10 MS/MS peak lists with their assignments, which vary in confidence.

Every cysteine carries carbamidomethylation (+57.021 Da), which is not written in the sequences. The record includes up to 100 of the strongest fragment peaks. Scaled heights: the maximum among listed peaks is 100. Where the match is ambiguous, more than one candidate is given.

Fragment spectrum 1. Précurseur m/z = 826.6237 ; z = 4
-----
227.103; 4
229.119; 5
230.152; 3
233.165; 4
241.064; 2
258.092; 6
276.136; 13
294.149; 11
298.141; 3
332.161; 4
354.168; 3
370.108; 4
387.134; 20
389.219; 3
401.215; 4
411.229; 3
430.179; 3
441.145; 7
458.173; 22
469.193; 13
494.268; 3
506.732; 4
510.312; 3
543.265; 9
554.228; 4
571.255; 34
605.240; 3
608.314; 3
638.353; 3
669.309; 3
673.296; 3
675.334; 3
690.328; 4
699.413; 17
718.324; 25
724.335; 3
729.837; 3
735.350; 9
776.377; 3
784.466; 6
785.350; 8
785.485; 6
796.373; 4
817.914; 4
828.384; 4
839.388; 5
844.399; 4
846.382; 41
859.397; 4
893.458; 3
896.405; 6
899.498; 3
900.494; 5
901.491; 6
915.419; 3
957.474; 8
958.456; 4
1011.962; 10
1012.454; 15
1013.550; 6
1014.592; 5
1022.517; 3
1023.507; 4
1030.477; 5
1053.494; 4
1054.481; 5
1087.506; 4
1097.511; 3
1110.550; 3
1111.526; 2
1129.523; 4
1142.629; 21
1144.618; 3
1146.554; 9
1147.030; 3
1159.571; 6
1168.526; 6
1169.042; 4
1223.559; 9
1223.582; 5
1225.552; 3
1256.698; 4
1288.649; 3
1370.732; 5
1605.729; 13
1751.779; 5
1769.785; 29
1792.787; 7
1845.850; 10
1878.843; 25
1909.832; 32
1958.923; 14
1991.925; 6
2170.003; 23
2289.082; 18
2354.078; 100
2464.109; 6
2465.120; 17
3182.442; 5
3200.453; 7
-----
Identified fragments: no ion series assigned
Potential peptides: unidentified

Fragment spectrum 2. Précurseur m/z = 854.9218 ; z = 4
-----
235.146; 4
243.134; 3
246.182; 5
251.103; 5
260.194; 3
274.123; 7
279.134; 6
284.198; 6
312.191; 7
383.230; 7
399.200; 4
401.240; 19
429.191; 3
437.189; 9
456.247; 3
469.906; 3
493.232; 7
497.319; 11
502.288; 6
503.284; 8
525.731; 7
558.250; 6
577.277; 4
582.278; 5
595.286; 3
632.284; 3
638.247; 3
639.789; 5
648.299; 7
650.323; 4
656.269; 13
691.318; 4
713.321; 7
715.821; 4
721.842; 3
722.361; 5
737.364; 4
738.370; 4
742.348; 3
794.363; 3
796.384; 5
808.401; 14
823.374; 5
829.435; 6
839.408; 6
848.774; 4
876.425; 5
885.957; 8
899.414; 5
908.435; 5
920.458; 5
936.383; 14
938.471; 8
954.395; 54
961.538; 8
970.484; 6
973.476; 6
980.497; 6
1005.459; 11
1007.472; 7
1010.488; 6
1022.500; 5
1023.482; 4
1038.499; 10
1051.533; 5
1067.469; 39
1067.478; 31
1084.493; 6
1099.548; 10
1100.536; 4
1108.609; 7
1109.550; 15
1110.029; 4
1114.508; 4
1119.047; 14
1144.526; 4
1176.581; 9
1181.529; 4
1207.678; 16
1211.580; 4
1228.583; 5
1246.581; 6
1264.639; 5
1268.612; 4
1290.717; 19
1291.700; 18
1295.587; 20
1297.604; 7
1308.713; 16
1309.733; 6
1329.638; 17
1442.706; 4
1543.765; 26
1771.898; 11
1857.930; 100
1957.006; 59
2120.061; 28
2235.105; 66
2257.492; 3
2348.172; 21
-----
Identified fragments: y2 246.18, int NLLD 456.25, y4 503.28, b11-NH3^2 525.73, b12-NH3^2 582.28, b7-H2O 638.25, b13-NH3^2 639.79, b13^2 648.30, b7 656.27, y16^2 885.96, y25^3 920.46, b10-H2O 936.38, b10 954.40, y18-NH3^2 970.48, y19-H2O^2 1051.53, b11 1067.48, y10 1099.55, y20-NH3^2 1109.55, y11-NH3 1211.58, y11 1228.58, b13 1295.59, y12 1329.64, y13 1442.71, y14 1543.77, y17 1857.93, y18 1957.01, y19 2120.06, y20 2235.11, y21 2348.17
Potential peptides:
1. SSAHGDTPSNLLDYVSNLTITEGGNRPDQEVK isolated at M+2 (prob. 90%)
Elemental formula: C143H228N42O55
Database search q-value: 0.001
Source protein: Ubiquitin-conjugating enzyme E2 variant 3 (uevld, Q6DBY5)
Order not shown by the fragments: S1-T7, P8-N10, N17-L18, G23-D28, Q29-E30, V31-K32

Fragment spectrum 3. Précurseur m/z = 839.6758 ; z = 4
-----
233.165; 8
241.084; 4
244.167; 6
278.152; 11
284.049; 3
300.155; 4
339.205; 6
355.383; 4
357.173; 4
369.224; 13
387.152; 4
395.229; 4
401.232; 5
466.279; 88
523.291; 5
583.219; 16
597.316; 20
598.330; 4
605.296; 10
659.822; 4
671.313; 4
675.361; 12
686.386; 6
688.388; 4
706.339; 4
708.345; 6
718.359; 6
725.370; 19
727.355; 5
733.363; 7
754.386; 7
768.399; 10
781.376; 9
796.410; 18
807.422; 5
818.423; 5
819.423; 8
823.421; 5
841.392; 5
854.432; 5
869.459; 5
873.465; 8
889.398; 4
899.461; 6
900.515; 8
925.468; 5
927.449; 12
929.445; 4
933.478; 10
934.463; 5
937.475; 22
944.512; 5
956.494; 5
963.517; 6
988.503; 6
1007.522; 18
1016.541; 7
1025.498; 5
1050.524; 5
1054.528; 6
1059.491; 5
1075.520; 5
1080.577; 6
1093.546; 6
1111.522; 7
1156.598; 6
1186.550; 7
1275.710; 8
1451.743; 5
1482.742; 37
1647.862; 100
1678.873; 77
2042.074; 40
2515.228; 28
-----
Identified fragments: int VQE 357.17, y3 369.22, int QEE 387.15, int PPTV 395.23, y4 466.28, y5 597.32, y6-NH3 708.35, y6 725.37, y7 796.41, y8 927.45, b17-NH3^2 963.52, y28^3 1080.58, y26-H2O^2 1482.74, b14 1647.86, b18 2042.07
Potential peptides:
1. DEKPPERPPLVEFLPPTVQEEMAQMPPPR isolated at M+1 (prob. 80%)
2. DEKPPERPPLVEFLPPTVQ[+0.9840]EEMAQMPPPR (prob. 10%)
Source protein: Sulfotransferase 6B1 (sult6b1, F1QYJ6)

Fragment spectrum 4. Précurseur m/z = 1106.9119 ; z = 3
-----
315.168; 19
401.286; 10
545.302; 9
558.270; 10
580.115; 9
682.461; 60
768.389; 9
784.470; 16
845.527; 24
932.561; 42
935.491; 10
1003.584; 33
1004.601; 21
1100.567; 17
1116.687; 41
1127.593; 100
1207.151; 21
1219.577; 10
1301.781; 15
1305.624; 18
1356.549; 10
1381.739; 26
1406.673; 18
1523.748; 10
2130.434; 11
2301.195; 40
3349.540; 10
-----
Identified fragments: y3 401.29, y6 682.46, b8 768.39, y7 845.53, y8 932.56, y9 1003.58, prec-H2O^3 1100.57, y10 1116.69, y12 1301.78, y26^2 1381.74
Potential peptides:
1. DTANPGVLVLLGCGTISSTCGQLASYPLALIR isolated at M+1 (prob. 90%)
Elemental formula: C144H241N39O46S2
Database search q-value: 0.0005
Source protein: Mitochondrial adenyl nucleotide antiporter SLC25A24 (slc25a24, Q66L49)
Order not shown by the fragments: D1-G6, V7-L8, V9-C20, G21-Q22, P27-A29, L30-R32

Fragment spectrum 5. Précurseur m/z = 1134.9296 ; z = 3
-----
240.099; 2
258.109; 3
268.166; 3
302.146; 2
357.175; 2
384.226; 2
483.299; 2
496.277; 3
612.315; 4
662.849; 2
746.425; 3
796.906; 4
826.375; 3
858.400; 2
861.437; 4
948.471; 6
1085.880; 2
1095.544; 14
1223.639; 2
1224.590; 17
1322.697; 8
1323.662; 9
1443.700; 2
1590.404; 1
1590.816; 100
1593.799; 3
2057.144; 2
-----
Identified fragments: int EQ-H2O 240.10, int EQ 258.11, int IPG 268.17, int VEQ 357.18, b4 384.23, b5 483.30, int PGLVE 496.28, y6 746.43, y7 861.44, y8 948.47, y9 1095.54, b13-H2O 1223.64, y10 1224.59, b14-H2O 1322.70, y11 1323.66, y14 1590.82, y30^2 1593.80
Potential peptides:
1. VNLGVSVDDGALTVVEQIPGLVEFSDQTQTLR isolated at M+3 (prob. 90%)
Elemental formula: C148H243N39O52
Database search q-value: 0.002
Source protein: Phospholipase B-like (plbd1a, B3DJ80)
Order not shown by the fragments: V1-N2, L3-G4, S6-I18, P19-L21, Q27-R32

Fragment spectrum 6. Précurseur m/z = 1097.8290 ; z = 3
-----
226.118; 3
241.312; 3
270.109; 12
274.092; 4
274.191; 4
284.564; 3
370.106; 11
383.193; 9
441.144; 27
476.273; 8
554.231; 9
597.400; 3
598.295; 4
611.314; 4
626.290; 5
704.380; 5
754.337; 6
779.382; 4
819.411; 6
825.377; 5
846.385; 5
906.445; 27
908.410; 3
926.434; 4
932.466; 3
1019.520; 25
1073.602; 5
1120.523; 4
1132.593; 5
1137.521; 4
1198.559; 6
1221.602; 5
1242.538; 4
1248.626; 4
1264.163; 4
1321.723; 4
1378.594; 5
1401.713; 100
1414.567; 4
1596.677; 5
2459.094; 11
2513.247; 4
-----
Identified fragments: int PGD 270.11, int PGDI 383.19, y4 476.27, b5 626.29, y6 704.38, b6 754.34, y7 819.41, b7 825.38, y8 906.45, y9 1019.52, y13 1401.71, b12 1414.57, b14-H2O 1596.68
Potential peptides:
1. ALYDYQAEDDTELSFEPGDIISDVETIDK (prob. 90%)
Elemental formula: C144H215N31O57
Precursor mass error: -6.9 ppm
Source protein: Drebrin-like protein A isoform X1 (si:dkey-40c11.2, F1QWF1)
Order not shown by the fragments: A1-Y5, E8-E12, L13-E16, P17-I20, V24-E25, T26-K29

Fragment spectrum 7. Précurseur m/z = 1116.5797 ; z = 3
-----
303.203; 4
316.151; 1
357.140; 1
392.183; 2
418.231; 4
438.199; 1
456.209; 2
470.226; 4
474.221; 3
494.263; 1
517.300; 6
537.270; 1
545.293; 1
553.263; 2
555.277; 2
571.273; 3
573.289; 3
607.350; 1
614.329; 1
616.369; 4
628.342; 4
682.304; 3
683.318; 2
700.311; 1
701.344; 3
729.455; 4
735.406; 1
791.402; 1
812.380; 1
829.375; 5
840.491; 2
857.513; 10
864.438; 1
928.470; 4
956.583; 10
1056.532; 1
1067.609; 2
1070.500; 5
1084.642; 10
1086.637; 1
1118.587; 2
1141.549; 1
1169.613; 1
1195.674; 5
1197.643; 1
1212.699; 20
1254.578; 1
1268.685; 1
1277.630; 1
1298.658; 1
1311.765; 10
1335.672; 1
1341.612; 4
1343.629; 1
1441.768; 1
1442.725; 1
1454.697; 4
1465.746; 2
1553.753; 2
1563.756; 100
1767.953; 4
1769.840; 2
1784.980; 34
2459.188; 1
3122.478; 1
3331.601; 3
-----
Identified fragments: b3 316.15, y8-NH3^2 456.21, b6-H2O 537.27, b6 555.28, y7 829.38, b16^2 857.51, y8 928.47
Potential peptides:
1. ISDAPAQIVEVLKHLVSNNKDM[+15.9949]VHDDAPFK isolated at M+1 (prob. 40%)
2. ISDAP[+15.9949]AQIVEVLKHLVSNNKDMVHDDAPFK isolated at M+1 (prob. 15%)

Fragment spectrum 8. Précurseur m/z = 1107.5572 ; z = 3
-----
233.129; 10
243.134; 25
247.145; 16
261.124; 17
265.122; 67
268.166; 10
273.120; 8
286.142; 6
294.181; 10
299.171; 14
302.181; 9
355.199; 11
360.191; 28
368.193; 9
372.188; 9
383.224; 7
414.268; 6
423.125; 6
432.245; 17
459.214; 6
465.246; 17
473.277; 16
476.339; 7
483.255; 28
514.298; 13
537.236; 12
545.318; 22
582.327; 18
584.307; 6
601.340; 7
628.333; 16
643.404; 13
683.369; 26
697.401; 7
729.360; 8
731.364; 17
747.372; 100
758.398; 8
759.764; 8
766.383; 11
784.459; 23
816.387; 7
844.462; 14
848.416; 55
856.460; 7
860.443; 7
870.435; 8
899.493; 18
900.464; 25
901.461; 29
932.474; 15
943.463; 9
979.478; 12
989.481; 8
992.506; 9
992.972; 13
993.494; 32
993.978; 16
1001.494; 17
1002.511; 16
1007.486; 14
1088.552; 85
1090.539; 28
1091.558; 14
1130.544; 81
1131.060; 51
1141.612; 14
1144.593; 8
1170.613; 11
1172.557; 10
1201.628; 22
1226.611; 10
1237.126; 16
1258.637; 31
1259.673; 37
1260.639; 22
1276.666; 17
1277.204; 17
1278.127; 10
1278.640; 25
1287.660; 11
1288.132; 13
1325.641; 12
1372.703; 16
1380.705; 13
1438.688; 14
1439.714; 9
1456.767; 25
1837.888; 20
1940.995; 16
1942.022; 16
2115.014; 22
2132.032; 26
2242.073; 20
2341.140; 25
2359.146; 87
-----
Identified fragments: y5-NH3^2 273.12, y7-NH3 729.36, b14^2 900.46, b7 932.47, y19-H2O^2 992.51, y19-NH3^2 992.97, b16-H2O^2 993.49, b16-NH3^2 993.98, y10 1001.49, b16^2 1002.51, y11 1088.55, y12 1201.63, b22-H2O^2 1278.13, b22-NH3^2 1278.64, y14 1372.70
Potential peptides:
1. CLIVYPWTQRYFATFGNLSSPAAIM[+15.9949]GNPK isolated at M+2 (prob. 35%)

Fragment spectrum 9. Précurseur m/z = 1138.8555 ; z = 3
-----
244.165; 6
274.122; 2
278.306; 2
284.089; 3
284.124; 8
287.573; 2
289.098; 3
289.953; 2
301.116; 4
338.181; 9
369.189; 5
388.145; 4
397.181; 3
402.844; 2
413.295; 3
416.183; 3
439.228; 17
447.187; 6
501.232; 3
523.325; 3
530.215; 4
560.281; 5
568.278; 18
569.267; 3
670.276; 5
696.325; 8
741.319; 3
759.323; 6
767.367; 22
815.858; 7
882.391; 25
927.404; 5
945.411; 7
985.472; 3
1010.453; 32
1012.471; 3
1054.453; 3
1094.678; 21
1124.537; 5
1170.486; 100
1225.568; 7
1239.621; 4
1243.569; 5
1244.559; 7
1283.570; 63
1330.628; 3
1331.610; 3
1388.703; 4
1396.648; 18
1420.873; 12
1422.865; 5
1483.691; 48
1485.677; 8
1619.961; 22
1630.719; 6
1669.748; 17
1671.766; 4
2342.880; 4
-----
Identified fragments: int IC 274.12, int CQ 289.10, int GNE 301.12, y2 338.18, int SGNE 388.15, b6-H2O 397.18, y3 439.23, b7 530.22, y4 568.28, b9-H2O 670.28, y5 696.33, b10-H2O 741.32, b10 759.32, y6 767.37, y7 882.39, b11-H2O 927.40, b11 945.41, y8 1010.45, y9 1170.49, b14-H2O 1225.57, b14 1243.57, y10 1283.57, b15 1330.63, y11 1396.65, y12 1483.69, b18 1630.72, y13 1669.75
Potential peptides:
1. GGAGATDSAAWNALSGNELWSLICQDAQETYR isolated at M+2 (prob. 98%)
Elemental formula: C145H218N42O52S
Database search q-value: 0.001
Source protein: Clustered mitochondria protein homolog (si:ch211-166a6.5, A0AC58GB70)
Order not shown by the fragments: G1-D7, S8-A10, N12-L14, G16-E18, Y31-R32

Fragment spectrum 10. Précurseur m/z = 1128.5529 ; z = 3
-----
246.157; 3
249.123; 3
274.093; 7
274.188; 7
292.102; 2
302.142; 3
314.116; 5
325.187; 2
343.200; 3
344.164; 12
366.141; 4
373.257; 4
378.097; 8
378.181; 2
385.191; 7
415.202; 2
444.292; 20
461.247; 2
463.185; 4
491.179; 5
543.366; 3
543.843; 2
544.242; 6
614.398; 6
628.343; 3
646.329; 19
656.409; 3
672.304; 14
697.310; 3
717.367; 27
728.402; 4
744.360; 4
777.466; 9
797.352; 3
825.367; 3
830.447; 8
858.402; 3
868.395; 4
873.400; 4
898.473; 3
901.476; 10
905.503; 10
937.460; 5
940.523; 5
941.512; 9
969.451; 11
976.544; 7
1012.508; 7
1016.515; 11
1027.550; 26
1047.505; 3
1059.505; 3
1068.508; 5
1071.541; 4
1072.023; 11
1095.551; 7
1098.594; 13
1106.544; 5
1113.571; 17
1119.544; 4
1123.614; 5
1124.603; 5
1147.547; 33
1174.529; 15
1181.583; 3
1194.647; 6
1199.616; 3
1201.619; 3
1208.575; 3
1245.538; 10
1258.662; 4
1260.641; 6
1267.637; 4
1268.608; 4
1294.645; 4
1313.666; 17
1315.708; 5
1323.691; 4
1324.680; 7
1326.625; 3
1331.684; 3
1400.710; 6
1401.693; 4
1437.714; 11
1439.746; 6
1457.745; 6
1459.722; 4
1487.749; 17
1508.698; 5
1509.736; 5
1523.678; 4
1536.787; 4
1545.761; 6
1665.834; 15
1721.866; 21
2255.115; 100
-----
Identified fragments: y2 246.16, y4 461.25, y6 646.33, y7 717.37, y8 830.45, b8 898.47, y9 901.48, b9 1012.51, y10 1016.52, b10-H2O 1095.55, prec-CH4SO^3 1106.54, b10 1113.57, y11 1147.55, y12 1260.64, y13-H2O 1313.67, b12 1323.69, y13 1331.68
Potential peptides:
1. ATIIHAQYNTPISM[+15.9949]YSQDAIMDAIAGQSQAR isolated at M+2 (prob. 85%)
Elemental formula: C144H229N41O49S2
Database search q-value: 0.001
Source protein: LIM domain-binding protein 3a isoform X3 (ldb3a, A0AC58H295)
Order not shown by the fragments: A1-Y8, P11-I12, S13-D18, G26-Q27, S28-Q29, A30-R31

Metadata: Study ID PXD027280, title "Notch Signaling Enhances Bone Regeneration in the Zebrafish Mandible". Taxon: Danio rerio. Peptides were generated by digestion with trypsin. Mass spectrometer used: Q Exactive HF. The peak lists were processed by MaxQuant, which moves fragments of known charge to their 1+ m/z.